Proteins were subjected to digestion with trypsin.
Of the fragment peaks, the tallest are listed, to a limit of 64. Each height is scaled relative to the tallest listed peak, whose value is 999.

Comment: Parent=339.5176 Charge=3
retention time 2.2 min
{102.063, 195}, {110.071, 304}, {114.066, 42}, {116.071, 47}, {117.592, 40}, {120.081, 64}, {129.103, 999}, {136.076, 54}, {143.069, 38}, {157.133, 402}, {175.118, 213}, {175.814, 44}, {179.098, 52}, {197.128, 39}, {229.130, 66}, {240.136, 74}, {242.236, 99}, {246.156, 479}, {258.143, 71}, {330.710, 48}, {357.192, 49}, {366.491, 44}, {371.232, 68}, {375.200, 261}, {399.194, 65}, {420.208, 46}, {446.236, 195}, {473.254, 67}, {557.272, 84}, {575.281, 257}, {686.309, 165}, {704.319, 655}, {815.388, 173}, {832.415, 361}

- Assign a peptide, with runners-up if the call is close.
  ALKEEAEAR
Conf.: almost certain

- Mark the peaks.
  [(175.118, "y1"), (246.156, "y2"), (375.200, "y3"), (446.236, "y4"), (575.281, "y5"), (704.319, "y6"), (832.415, "y7"), (473.254, "y8^2"), (229.130, "y2-NH3"), (357.192, "y3-H2O"), (179.098, "y3-H2O^2"), (557.272, "y5-H2O"), (686.309, "y6-H2O"), (815.388, "y7-NH3"), (157.133, "a2"), (240.136, "internal KE-H2O"), (258.143, "internal KE"), (371.232, "internal LKE")]